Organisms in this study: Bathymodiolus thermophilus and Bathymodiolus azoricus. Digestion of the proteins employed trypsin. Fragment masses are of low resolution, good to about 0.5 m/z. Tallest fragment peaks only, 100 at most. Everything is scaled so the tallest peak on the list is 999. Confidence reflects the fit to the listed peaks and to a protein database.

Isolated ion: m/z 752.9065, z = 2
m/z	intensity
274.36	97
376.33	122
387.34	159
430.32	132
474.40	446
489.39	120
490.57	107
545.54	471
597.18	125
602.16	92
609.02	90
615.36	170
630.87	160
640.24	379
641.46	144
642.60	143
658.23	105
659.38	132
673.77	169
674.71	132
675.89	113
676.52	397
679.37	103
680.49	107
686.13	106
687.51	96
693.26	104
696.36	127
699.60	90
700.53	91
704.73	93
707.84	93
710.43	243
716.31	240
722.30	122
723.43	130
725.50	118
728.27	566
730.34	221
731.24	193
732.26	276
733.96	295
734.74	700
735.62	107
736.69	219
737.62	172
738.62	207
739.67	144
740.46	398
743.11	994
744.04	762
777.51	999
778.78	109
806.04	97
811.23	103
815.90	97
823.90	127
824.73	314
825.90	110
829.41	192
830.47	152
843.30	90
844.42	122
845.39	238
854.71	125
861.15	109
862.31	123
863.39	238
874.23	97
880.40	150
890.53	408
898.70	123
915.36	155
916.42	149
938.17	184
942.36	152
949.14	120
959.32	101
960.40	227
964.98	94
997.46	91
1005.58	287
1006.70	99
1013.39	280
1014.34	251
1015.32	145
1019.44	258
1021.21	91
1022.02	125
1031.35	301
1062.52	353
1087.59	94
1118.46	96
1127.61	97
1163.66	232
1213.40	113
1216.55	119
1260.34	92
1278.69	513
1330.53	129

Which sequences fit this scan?
* LLDTGDITMASIVR (99%)

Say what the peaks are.
y2 (274.36), y3 (387.34), y4 (474.40), y5 (545.54), y6 (676.52), y7 (777.51), y8 (890.53), y9 (1005.58), y10 (1062.52), y11 (1163.66), y12 (1278.69), y12++ (640.24), b6 (615.36), b7 (728.27), b8 (829.41), b9 (960.40), b10 (1031.35), b11 (1118.46), y6-NH3 (659.38), b6-H2O (597.18), b7-H2O (710.43), y9 isotope (1006.70)